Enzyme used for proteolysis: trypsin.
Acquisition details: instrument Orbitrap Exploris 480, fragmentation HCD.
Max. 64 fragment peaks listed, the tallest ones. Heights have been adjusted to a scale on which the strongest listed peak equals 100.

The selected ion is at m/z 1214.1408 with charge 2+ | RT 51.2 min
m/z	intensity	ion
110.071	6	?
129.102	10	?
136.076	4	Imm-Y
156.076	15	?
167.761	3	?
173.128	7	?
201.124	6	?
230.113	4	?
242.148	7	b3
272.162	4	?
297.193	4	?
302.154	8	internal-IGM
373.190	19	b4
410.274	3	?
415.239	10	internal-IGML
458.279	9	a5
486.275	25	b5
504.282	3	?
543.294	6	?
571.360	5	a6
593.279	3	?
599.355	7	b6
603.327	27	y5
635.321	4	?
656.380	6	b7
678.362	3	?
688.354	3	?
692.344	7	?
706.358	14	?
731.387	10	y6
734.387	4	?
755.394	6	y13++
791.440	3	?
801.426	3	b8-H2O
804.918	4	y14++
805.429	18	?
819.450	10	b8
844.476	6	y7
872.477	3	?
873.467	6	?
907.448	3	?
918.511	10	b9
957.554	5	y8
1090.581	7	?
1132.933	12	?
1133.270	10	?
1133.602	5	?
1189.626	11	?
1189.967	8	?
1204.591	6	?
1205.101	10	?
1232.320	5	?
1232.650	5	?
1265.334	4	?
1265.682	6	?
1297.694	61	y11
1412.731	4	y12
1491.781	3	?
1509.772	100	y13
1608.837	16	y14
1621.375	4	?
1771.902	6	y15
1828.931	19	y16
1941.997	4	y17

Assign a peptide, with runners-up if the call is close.
AIGMLIGYVPDPNEIIQPIMSR
How sure: 0.99

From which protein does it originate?
DUF4197 domain-containing protein (Amuc_0016, B2UL74), residues 94 to 115.

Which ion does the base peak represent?
m/z 1509.772 represents y13, namely the last 13 residues (PDPNEIIQPIMSR), charge 1+.

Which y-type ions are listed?
y5, y6, y7, y8, y11, y12, y13, y14, y15, y16 and y17.